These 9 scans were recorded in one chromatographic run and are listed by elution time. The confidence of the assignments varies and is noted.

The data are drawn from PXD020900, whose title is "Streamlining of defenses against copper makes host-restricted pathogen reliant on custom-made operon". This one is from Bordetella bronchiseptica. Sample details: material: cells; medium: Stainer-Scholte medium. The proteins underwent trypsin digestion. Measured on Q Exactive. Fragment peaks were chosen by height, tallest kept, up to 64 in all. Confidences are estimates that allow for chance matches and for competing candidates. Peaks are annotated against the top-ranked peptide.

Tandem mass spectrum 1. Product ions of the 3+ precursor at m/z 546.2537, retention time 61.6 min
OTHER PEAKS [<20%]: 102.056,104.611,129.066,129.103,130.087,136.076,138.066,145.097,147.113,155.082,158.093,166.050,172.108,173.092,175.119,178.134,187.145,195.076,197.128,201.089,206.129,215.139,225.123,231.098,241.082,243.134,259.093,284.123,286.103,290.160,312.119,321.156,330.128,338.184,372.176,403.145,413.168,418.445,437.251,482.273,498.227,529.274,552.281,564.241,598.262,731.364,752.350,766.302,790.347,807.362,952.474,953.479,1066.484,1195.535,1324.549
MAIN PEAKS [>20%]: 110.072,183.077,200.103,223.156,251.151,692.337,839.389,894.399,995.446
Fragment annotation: 147.11 = y1 +K; 529.27 = y4 +D[-18.0106]RE; 692.34 = y5 +Y; 807.36 = y6 +D; 894.40 = y7 +S; 995.45 = y8 +T; 498.23 = y8++; 1066.48 = y9 +A; 1195.54 = y10 +E; 598.26 = y10++; 200.10 = b2 +AQ; 129.10 = y1-H2O; 130.09 = y1-NH3; 790.35 = y6-NH3; 183.08 = b2-NH3; 172.11 = a2; 312.12 = int. EEA-H2O; 330.13 = int. EEA; 372.18 = int. IEE; 102.06 = immonium E; 136.08 = immonium Y
Sequences that fit: {"AQIEEATSDYD[-18.0106]REK": "70%", "AQIEEATSDYDRE[-18.0106]K": "15%"}
Localization is not certain.

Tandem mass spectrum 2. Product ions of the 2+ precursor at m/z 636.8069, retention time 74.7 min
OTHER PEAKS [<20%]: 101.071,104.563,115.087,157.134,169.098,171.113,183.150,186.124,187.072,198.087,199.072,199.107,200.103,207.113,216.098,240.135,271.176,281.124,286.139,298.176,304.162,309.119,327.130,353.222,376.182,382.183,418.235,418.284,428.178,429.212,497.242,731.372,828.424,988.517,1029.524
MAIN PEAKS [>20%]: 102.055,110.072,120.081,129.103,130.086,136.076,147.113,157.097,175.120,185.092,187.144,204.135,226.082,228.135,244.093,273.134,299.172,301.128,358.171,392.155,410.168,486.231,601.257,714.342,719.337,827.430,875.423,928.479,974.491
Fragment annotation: 147.11 = y1 +K; 204.14 = y2 +G; 358.17 = y4 +GD[-18.0106]; 429.21 = y5 +A; 486.23 = y6 +G; 601.26 = y7 +D; 301.13 = y7++; 714.34 = y8 +I; 827.43 = y9 +I; 928.48 = y10 +T; 1029.52 = y11 +T; 244.09 = b2 +EN; 129.10 = y1-H2O; 130.09 = y1-NH3; 186.12 = y2-H2O; 226.08 = b2-H2O; 327.13 = b3-H2O; 428.18 = b4-H2O; 102.06 = a1; 216.10 = a2; 286.14 = int. IDG
Sequences that fit: {"ENTTIIDGAGD[-18.0106]GK": "85%", "other": "15%"}
Monoisotopic mass: 1271.5994 Da
Precursor error: -0.1 ppm
Order taken from the database: E1-N2, G10-D11

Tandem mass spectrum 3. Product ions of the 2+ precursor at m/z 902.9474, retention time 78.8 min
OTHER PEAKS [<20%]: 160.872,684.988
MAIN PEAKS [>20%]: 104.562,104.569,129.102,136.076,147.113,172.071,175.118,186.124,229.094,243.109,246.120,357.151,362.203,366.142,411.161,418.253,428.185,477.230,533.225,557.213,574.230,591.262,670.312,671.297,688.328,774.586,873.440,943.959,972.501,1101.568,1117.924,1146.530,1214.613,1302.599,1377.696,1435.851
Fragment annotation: 147.11 = y1 +K; 362.20 = y4 +GGT; 477.23 = y5 +N[+0.9840]; 688.33 = y7 +PN; 873.44 = y9 +GK; 972.50 = y10 +V; 1101.57 = y11 +E; 1377.70 = y13 +YL; 172.07 = b2 +NG; 229.09 = b3 +G; 357.15 = b4 +Q; 428.19 = b5 +A; 1214.61 = b12; 129.10 = y1-H2O; 670.31 = y7-H2O; 671.30 = y7-NH3; 411.16 = b5-NH3; 574.23 = b6-NH3; 186.12 = int. GK; 243.11 = int. GGQ; 136.08 = immonium Y
Sequences that fit: {"NGGQAYLEVGKPNN[+0.9840]GGTK": "95%"}
Monoisotopic mass: 1803.8751 Da
Precursor error: +2.8 ppm
Order taken from the database: N1-G2, Y6-L7, G10-K11, G15-T17

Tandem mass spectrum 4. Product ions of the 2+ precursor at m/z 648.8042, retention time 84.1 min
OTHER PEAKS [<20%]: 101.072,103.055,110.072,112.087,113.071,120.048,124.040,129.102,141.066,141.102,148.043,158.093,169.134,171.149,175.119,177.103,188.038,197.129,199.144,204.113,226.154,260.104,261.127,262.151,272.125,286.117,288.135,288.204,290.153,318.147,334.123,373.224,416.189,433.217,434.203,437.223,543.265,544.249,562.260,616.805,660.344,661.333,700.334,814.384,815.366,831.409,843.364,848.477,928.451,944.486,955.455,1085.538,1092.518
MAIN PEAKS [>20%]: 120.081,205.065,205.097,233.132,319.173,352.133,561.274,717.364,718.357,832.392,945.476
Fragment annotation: 175.12 = y1 +R; 262.15 = y2 +S; 319.17 = y3 +G; 433.22 = y4 +N; 561.27 = y5 +Q; 660.34 = y6 +V; 717.36 = y7 +G; 832.39 = y8 +N[+0.9840]; 945.48 = y9 +I; 1092.52 = y10 +M[+15.9949]; 205.10 = b2 +FG; 352.13 = b3 +M[+15.9949]; 158.09 = y1-NH3; 416.19 = y4-NH3; 543.27 = y5-H2O; 544.25 = y5-NH3; 700.33 = y7-NH3; 814.38 = y8-H2O; 815.37 = y8-NH3; 928.45 = y9-NH3; 1085.54 = y11-CH4SO; 288.14 = b3-CH4SO; 334.12 = b3-H2O; 177.10 = a2; 616.81 = precursor-CH4SO++; 205.07 = int. GM[+15.9949]; 233.13 = int. M[+15.9949]I-CO; 261.13 = int. M[+15.9949]I; 272.13 = int. N[+0.9840]GV; 318.15 = int. GM[+15.9949]I; 101.07 = immonium Q; 112.09 = immonium R-NH3; 120.08 = immonium F
Sequences that fit: {"FGM[+15.9949]IN[+0.9840]GVQNGSR": "98%"}
Monoisotopic mass: 1295.5928 Da
Precursor error: +0.8 ppm
Order taken from the database: F1-G2

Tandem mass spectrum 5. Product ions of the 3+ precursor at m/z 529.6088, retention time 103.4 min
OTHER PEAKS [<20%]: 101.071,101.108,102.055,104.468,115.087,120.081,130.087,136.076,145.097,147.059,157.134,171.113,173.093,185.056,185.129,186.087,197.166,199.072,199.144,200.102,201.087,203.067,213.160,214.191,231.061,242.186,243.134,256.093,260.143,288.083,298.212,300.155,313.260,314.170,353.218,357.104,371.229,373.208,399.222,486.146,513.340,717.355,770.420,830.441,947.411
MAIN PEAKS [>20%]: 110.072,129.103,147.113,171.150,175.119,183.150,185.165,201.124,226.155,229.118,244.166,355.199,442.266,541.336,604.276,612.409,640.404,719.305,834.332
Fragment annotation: 147.11 = y1 +K; 244.17 = y2 +P; 373.21 = y3 +E; 604.28 = y5 +GC[+71.0371]; 719.31 = y6 +D; 834.33 = y7 +D; 947.41 = y8 +I; 242.19 = b2 +KL; 371.23 = b3 +E; 442.27 = b4 +A; 541.34 = b5 +V; 640.40 = b6 +V; 129.10 = y1-H2O; 130.09 = y1-NH3; 226.16 = y2-H2O; 355.20 = y3-H2O; 353.22 = b3-H2O; 101.11 = a1; 214.19 = a2; 513.34 = a5; 612.41 = a6; 171.11 = int. AV; 171.15 = int. VV-CO; 173.09 = int. EA-CO; 185.17 = int. VI-CO; 199.14 = int. VV; 201.09 = int. EA; 201.12 = int. ID-CO; 203.07 = int. DD-CO; 213.16 = int. VI; 229.12 = int. ID; 231.06 = int. DD; 243.13 = int. LE; 288.08 = int. DDG; 300.16 = int. EAV; 314.17 = int. LEA; 399.22 = int. EAVV; 102.06 = immonium E
Sequences that fit: {"KLEAVVIDDGC[+71.0371]EPK": "75%", "other": "25%"}

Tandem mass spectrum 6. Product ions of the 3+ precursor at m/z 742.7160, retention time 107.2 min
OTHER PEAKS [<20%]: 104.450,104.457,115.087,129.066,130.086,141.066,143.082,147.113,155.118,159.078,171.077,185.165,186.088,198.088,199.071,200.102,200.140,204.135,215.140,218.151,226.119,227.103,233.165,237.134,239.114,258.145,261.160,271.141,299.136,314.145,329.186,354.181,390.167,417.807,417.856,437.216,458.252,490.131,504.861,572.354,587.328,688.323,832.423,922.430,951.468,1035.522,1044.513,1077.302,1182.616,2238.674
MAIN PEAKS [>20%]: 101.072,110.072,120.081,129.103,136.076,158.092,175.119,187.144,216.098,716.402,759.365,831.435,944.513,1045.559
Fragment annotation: 175.12 = y1 +R; 572.35 = y6; 716.40 = y8 +GS; 831.44 = y9 +N[+0.9840]; 944.51 = y10 +L; 1045.56 = y11 +T; 1182.62 = y12 +H; 186.09 = b2 +NA; 314.15 = b3 +Q; 1044.51 = b9; 158.09 = a2; 258.15 = int. SGL; 390.17 = int. PEY; 101.07 = immonium Q; 110.07 = immonium H; 136.08 = immonium Y
Sequences that fit: {"NAQNKPEYVHTLN[+0.9840]GSGLAVGR": "90%"}
Monoisotopic mass: 2225.1189 Da
Precursor error: +3.3 ppm
Order taken from the database: N1-A2, N4-V9, G14-S15, G16-G20

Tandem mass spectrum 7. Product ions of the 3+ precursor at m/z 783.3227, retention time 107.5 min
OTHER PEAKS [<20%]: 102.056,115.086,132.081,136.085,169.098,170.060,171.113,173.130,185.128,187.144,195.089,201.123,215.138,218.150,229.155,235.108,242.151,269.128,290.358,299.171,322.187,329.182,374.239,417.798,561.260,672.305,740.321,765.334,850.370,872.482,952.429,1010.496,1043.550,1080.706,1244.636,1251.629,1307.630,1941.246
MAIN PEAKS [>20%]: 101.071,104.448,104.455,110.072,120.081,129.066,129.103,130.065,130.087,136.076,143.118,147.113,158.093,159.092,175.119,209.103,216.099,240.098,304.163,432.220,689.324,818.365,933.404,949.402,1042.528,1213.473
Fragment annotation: 175.12 = y1 +R; 304.16 = y2 +E; 432.22 = y3 +Q; 561.26 = y4 +E; 689.32 = y5 +Q; 818.37 = y6 +E; 949.40 = y7 +M; 171.11 = b2 +LG; 850.37 = b9; 1213.47 = b12 +TM[+15.9949]D; 158.09 = y1-NH3; 933.40 = b10-H2O; 143.12 = a2; 216.10 = int. GSA; 101.07 = immonium Q; 102.06 = immonium E; 110.07 = immonium H; 159.09 = immonium W
Sequences that fit: {"LGETHD[-18.0106]GSATM[+15.9949]DWMEQEQER": "55%", "LGE[-18.0106]THDGSATM[+15.9949]DWMEQEQER": "15%", "LGET[-18.0106]HDGSATM[+15.9949]DWMEQEQER": "10%", "LGETHDGS[-18.0106]ATM[+15.9949]DWMEQEQER": "5%", "other": "15%"}
Localization is not certain.

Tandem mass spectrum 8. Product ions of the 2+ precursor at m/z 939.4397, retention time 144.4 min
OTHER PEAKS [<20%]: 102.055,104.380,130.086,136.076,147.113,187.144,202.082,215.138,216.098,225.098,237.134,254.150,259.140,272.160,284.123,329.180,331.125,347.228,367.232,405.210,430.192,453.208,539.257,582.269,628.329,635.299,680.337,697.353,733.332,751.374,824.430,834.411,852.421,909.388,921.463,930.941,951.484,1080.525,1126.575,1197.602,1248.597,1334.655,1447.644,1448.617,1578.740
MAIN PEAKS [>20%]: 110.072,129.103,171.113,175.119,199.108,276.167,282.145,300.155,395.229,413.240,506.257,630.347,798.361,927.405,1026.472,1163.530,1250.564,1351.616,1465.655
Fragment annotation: 175.12 = y1 +R; 276.17 = y2 +T; 405.21 = y3 +E; 506.26 = y4 +T; 635.30 = y5 +E; 798.36 = y6 +Y; 927.41 = y7 +E; 1026.47 = y8 +V; 1163.53 = y9 +H; 582.27 = y9++; 1250.56 = y10 +S; 1351.62 = y11 +T; 1465.66 = y12 +N; 733.33 = y12++; 1578.74 = y13 +I; 199.11 = b2 +[+27.9949]-GI; 300.16 = b3 +T; 413.24 = b4 +I; 628.33 = b6 +NT; 852.42 = b8 +SH; 951.48 = b9 +V; 1080.53 = b10 +E; 259.14 = y2-NH3; 909.39 = y7-H2O; 1447.64 = y12-H2O; 1448.62 = y12-NH3; 282.15 = b3-H2O; 395.23 = b4-H2O; 697.35 = b7-H2O; 834.41 = b8-H2O; 171.11 = a2; 272.16 = a3; 824.43 = a8; 930.94 = precursor-NH3++; 187.14 = int. IT-CO; 215.14 = int. IT; 216.10 = int. NT; 225.10 = int. SH; 237.13 = int. HV; 329.18 = int. TIN; 453.21 = int. SHVE; 102.06 = immonium E; 110.07 = immonium H; 136.08 = immonium Y
Sequences that fit: {"[+27.9949]-GITINTSHVEYETETR": "90%"}
Monoisotopic mass: 1876.8803 Da
Precursor error: -8.2 ppm
Order taken from the database: G1-I2

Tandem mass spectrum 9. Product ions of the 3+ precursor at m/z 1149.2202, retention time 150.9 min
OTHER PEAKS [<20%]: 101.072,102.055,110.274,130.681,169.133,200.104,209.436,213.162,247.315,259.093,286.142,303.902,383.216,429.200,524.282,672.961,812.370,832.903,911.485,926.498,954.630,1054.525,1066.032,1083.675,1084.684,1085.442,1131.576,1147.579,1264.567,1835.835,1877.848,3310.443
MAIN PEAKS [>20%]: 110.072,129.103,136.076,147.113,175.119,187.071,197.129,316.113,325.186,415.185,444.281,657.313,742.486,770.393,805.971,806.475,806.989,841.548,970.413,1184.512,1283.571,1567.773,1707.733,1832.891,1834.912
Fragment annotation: 175.12 = y1 +R; 383.22 = y3 +AH; 970.41 = y9; 1085.44 = y10 +D; 1184.51 = y11 +V; 1283.57 = y12 +V; 812.37 = b9; 1567.77 = b17; 832.90 = b18++ +P; 101.07 = a2; 325.19 = int. PVQ; 524.28 = int. PVQAQ; 102.06 = immonium E; 110.07 = immonium H
Sequences that fit: {"GAHGATVM[+15.9949]AGGQTIEVAPVQAQAVVDPTGC[+57.0215]GDAHR via the M+1 peak": "85%", "other": "15%"}
Monoisotopic mass: 3443.6310 Da
Order taken from the database: G1-A9, G10-A17, V19-A23, P27-D32, A33-H34